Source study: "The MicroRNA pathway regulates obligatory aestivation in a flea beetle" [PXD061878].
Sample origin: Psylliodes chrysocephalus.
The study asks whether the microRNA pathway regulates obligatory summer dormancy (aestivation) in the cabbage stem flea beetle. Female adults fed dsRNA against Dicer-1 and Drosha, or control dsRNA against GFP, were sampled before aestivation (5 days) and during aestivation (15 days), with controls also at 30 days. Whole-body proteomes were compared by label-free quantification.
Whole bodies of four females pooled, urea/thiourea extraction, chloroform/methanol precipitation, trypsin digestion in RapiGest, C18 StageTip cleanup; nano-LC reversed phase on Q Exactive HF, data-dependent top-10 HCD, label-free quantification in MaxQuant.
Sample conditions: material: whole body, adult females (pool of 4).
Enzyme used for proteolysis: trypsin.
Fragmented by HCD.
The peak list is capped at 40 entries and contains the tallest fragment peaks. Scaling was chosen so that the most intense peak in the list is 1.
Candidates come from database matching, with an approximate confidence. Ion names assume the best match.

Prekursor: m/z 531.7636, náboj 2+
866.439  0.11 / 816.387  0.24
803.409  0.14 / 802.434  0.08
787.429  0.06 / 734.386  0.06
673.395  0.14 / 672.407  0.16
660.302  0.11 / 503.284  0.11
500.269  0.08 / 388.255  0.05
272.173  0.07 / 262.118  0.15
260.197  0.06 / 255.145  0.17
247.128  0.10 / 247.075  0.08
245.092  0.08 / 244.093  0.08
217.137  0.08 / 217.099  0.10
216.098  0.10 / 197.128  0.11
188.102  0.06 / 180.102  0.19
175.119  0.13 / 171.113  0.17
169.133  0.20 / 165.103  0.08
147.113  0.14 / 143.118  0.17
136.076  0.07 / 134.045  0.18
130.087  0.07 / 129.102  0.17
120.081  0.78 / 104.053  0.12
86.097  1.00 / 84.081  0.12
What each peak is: 134.045 -> y1 | 247.128 -> y2 | 660.302 -> b5 | 816.387 -> b7 | 84.081 -> K-17 immonium | 86.097 -> L/I immonium
What it could be:
1. KC(cam)LEEVGLD (weak)
Precursor neutral mass: 1061.513 Da